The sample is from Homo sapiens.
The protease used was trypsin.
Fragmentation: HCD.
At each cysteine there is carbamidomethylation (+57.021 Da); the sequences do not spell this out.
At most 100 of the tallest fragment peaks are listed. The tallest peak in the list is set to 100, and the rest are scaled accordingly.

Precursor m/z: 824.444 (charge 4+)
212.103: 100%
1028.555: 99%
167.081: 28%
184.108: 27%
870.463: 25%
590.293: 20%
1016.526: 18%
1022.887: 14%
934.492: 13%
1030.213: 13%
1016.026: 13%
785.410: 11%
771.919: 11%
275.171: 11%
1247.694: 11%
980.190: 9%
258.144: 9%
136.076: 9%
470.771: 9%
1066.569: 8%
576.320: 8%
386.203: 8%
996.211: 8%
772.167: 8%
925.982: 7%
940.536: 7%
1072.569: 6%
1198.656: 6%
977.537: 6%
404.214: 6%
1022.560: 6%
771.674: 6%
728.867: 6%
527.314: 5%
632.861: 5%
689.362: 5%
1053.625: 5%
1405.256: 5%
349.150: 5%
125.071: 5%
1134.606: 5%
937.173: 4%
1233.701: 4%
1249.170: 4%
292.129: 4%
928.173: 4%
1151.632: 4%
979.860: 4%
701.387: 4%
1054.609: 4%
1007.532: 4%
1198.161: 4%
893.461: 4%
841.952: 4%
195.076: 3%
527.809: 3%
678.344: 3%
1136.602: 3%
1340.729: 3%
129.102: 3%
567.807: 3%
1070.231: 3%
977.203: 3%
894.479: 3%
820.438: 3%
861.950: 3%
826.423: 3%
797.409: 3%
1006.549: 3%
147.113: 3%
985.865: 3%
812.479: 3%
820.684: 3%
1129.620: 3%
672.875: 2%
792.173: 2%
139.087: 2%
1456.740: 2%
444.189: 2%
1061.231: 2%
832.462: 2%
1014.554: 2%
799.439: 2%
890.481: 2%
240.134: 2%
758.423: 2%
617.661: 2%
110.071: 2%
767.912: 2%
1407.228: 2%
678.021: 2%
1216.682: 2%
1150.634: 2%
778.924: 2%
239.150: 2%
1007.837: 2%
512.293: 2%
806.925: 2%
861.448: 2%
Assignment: PNPGFLRQLQIYQGILTASRQSHVWEQK (confidence 0.99)
Modifications: none; Monoisotopic mass: 3293.7422 Da; Intensity explained: 72%; Bond coverage: 21 of 27; Taxon: Homo sapiens; Neutral mass: 3293.747 Da; Order taken from the database: R7-L9, A18-S22
Fragment assignments:
  110.071 imm H
  129.102 y1-H2O+
  136.076 imm Y
  147.113 y1+
  184.108 a2+
  195.076 b2-NH3+
  212.103 b2+
  258.144 y2-NH3+
  275.171 y2+
  292.129 b3-NH3+
  349.150 b4-NH3+
  386.203 y3-H2O+
  404.214 y3+
  444.189 int. WEQ
  512.293 b9++
  567.807 b10-NH3++
  576.320 b10++
  590.293 y4+
  632.861 b11++
  678.344 y11++
  689.362 y5+
  728.867 y12++
  771.674 y26++++
  771.919 y26++++ 13C
  772.167 y26++++ 13C2
  785.410 y13++
  826.423 y6+
  841.952 y14++
  861.950 y15-NH3++
  870.463 y15++
  890.481 y22+++
  893.461 b8-NH3+
  925.982 y16-NH3++
  928.173 y23+++
  934.492 y16++
  977.203 y24+++
  977.537 y24+++ 13C
  996.211 y25+++
  1006.549 b9-NH3+
  1007.532 b26+++
  1016.026 y17++
  1016.526 y17++ 13C
  1028.555 y26+++
  1066.569 y27+++
  1072.569 y18++
  1134.606 b10-NH3+
  1136.602 y19++
  1151.632 b10+
  1247.694 b11-NH3+
  1456.740 y12+